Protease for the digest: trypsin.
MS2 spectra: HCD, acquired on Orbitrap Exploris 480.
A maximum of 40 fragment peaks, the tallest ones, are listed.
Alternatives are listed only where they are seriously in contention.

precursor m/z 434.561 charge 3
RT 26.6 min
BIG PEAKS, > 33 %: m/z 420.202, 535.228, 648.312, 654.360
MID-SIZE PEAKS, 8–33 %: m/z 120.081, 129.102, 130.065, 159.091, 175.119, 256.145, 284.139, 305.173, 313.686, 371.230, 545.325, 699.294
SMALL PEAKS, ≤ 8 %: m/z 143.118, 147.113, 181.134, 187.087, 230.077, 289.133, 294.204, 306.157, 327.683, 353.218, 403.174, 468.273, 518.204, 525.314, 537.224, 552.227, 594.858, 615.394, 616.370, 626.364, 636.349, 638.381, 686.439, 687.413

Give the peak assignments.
{"175.12": "y1", "306.16": "y2", "420.20": "y3", "535.23": "y4", "648.31": "y5", "371.23": "b3", "654.36": "b5", "327.68": "b5^2", "289.13": "y2-NH3", "403.17": "y3-NH3", "518.20": "y4-NH3", "353.22": "b3-H2O", "636.35": "b5-H2O", "626.36": "a5", "230.08": "internal-DN", "256.15": "internal-PW-CO", "284.14": "internal-PW", "159.09": "W immonium"}

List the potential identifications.
KLEPWIDNMR
Confidence in the match: 0.99

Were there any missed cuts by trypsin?
No cut occurred after K1, so the count is 1.

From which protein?
Thioredoxin domain (Amuc_1841, B2UN47), residues 298 to 307.

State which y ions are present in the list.
y1, y2, y3, y4 and y5.